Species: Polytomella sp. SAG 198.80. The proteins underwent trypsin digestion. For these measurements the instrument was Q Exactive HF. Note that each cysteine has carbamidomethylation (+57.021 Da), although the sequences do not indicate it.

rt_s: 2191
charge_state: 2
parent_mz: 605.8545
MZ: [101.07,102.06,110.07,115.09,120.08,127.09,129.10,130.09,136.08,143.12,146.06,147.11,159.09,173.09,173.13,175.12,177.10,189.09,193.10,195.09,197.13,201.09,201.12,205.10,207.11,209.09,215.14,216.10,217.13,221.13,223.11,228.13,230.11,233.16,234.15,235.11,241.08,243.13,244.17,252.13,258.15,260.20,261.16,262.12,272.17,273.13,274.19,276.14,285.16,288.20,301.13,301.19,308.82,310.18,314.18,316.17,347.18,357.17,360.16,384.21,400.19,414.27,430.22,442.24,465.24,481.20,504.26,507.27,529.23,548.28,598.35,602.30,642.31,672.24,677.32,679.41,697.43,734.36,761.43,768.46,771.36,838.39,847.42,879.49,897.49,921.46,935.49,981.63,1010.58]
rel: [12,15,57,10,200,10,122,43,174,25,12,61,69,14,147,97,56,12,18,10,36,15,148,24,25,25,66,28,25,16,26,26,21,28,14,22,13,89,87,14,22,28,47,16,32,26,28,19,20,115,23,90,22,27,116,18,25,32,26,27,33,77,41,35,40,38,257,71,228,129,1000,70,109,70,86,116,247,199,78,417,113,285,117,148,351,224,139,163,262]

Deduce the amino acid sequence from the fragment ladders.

Precursor m/z 605.8545 at 2+ works out to 1209.694 Da neutral mass.

From the C-terminus, the y series, with water plus one proton (19.018) as its origin:
y1 147.11: +128.09 = K
y2 244.17: +97.06 = P
y3 301.19: +57.02 = G
y4 414.27: +113.08 = L/I
y6 598.35: +184.08 = a gap that could be P + S
y7 697.43: +99.08 = V
y8 768.46: +71.03 = A
y9 897.49: +129.03 = E
y10 1010.58: +113.09 = L/I
Intact peptide (MH+) less the final y ion: 200.12 = a gap that could be L/I + S, or T + V

These singly charged ions give only part of the sequence: [200.12]LEAV[184.08]LGPK. L stands for leucine or isoleucine, which have the same mass.

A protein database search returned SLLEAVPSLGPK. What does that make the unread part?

SL accounts for the 200.12 gap (calc. 200.116).
PS accounts for the 184.08 gap (calc. 184.085).
Total: 1209.697 Da calculated, 1209.694 Da from the precursor.

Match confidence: 99%
Interpreted peaks: 598.35: y6; 768.46: y8; 897.49: y9; 1010.58: y10; 697.43: y7; 201.12: b2; 879.49: y9-H2O; 173.13: a2; 129.10: y1-H2O; 679.41: y7-H2O; 301.19: y3; 243.13: int LE; 244.17: y2; 414.27: y4; 215.14: int LE-CO; 147.11: y1; 130.09: y1-NH3; 197.13: int VP; 102.06: immonium E; 201.09: int EA; 173.09: int EA-CO